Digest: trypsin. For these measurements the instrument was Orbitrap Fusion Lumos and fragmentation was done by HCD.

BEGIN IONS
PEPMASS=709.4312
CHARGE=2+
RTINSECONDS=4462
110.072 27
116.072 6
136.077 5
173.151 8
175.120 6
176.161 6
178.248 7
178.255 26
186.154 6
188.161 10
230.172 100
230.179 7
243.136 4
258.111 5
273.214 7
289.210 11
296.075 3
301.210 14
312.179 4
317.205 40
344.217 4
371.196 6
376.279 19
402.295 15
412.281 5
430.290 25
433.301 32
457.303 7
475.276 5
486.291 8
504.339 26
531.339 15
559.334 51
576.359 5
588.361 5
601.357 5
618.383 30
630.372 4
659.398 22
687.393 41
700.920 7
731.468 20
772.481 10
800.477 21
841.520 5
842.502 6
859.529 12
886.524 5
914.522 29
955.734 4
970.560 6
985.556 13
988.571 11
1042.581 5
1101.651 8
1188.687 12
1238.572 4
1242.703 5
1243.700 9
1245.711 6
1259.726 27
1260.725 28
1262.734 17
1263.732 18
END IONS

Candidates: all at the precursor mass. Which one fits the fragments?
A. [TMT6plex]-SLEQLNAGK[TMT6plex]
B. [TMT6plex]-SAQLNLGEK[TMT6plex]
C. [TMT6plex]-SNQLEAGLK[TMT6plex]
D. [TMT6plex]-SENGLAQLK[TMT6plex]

A = [TMT6plex]-SLEQLNAGK[TMT6plex]. The b and y ion matches total 16 for A, 4 for B, 5 for C and 4 for D.

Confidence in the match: 99%
Assigned peaks: y1 = 376.279, y2 = 433.301, y3 = 504.339, y4 = 618.383, y5 = 731.468, y6 = 859.529, y7 = 988.571, y8 = 1101.651, b1 = 317.205, b2 = 430.290, b3 = 559.334, b4 = 687.393, b5 = 800.477, b6 = 914.522, b7 = 985.556, b8 = 1042.581, y4-NH3 = 601.357, y6-NH3 = 842.502, y7-H2O = 970.560, b2-H2O = 412.281, a1 = 289.210, a2 = 402.295, a3 = 531.339, a4 = 659.398, a5 = 772.481, a6 = 886.524, precursor-NH3++ = 700.920, internal LE = 243.136, internal EQ = 258.111, internal LEQ = 371.196, intact tag = 230.172